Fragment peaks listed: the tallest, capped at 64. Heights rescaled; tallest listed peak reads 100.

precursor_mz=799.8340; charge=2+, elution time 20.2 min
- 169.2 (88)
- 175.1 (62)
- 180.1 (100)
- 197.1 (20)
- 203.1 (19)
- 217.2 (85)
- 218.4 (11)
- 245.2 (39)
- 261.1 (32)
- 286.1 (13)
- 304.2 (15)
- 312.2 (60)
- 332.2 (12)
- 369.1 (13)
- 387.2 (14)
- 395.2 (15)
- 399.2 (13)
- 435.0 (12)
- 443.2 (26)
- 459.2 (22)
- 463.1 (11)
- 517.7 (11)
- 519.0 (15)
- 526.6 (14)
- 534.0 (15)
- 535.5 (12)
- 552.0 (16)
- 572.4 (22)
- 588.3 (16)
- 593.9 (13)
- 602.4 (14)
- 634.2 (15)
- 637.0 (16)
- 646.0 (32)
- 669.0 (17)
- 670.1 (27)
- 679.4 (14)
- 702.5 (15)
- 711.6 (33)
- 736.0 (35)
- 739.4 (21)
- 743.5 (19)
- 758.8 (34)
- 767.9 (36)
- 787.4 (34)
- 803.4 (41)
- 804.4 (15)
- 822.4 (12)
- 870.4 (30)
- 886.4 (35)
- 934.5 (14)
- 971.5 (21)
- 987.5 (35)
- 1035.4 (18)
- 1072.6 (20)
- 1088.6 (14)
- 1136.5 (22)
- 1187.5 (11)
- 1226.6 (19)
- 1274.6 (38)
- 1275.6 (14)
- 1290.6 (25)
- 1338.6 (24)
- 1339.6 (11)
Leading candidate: LM[Oxidation]SDTTMSQEM[Oxidation]HR
Conf.: 50%
Other candidates: LM[Oxidation]SDTTM[Oxidation]SQEMHR (45%)
These differ only in where the modification sits.
Observed mass: 1597.653 Da
Fragment matches, assuming the first: 175.1 (y1); 312.2 (y2); 803.4 (y6); 261.1 (b2); 670.1 (y11(2+)); 1338.6 (y11); 459.2 (y3); 1136.5 (y9); 743.5 (y12(2+)); 1035.4 (y8); 588.3 (y4); 804.4 (y6 M+1); 934.5 (y7); 463.1 (b4); 1339.6 (y11 M+1)

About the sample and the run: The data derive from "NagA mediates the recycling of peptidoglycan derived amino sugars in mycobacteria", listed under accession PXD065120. The sample comes from Mycolicibacterium smegmatis. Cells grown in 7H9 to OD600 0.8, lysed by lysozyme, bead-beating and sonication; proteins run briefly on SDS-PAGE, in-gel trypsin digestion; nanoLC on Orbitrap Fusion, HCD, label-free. Sample details: material: whole cells; medium: Middlebrook 7H9; time: mid-exponential phase (OD600 0.8); genotype: nagA deletion mutant. Protease used: trypsin. Mass spectrometer: Orbitrap Fusion. Low-resolution MS/MS; allow 0.5 m/z on fragment masses.